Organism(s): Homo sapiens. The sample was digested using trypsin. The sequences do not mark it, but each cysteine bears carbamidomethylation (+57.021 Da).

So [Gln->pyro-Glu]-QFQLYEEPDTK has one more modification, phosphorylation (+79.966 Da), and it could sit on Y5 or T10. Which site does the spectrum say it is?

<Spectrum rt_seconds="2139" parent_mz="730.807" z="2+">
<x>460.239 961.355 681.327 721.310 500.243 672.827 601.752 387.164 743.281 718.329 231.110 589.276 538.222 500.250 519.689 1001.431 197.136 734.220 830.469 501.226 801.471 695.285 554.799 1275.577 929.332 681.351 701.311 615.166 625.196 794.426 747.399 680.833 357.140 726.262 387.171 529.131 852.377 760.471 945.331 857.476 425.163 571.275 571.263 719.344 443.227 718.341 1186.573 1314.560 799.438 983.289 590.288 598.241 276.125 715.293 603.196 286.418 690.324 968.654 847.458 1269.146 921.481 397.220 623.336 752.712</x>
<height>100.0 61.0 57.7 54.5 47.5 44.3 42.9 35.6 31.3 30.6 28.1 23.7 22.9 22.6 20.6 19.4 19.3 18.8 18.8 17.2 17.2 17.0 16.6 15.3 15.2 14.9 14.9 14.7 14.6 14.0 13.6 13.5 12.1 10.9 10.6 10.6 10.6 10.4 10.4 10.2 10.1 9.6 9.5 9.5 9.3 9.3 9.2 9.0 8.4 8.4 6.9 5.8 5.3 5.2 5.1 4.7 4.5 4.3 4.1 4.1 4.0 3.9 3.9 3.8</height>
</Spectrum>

Checked against y4 at 460.239, y6 at 718.329 and b5 at 743.281: Y5 fits, no fit for T10. The modification is located at Y5, i.e. [Gln->pyro-Glu]-QFQLY[Phospho]EEPDTK.

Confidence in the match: confident
Peak assignments:
  460.239 y4
  589.276 y5
  718.329 y6
  961.355 y7
  601.752 y9++
  387.164 b3
  500.250 b4
  743.281 b5
  571.275 y5-H2O
  726.262 b5-NH3
  231.110 a2